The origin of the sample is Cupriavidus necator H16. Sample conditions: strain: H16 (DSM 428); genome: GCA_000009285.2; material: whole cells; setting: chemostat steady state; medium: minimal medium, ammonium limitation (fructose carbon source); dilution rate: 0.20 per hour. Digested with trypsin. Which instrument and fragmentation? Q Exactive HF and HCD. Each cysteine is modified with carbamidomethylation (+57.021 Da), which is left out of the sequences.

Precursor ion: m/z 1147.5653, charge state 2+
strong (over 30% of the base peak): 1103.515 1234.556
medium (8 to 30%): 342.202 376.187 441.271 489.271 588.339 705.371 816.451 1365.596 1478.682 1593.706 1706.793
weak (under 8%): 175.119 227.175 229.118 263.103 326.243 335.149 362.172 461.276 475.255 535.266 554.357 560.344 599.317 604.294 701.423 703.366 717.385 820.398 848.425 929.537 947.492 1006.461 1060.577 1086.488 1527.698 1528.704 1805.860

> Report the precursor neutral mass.
It comes to 2293.116 Da, via (m/z − 1.00728) × 2.

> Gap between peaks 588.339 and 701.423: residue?
The interval measures 113.084 and matches leucine or isoleucine (L/I), residue mass 113.084.

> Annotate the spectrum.
y1 175.119, y2 335.149, y4 535.266, y6 705.371, y7 820.398, y9 1006.461, y10 1103.515, y11 1234.556, y12 1365.596, y13 1478.682, y14 1593.706, y15 1706.793, y16 1805.860, b2 263.103, b3 376.187, b4 489.271, b5 588.339, b6 701.423, b7 816.451, b8 929.537, b9 1060.577, y10-NH3 1086.488, a4 461.276, a5 560.344, internal LL 227.175, internal DL 229.118, internal LLV 326.243, internal DLL 342.202, internal DLLV 441.271

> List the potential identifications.
FDLLVLDLMMPGEDGLSICR (high)

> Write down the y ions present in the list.
y1, y2, y4, y6, y7, y9, y10, y11, y12, y13, y14, y15 and y16.

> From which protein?
Response regulator, OmpR-family (ompR, Q0KBM3), residues 50 to 69.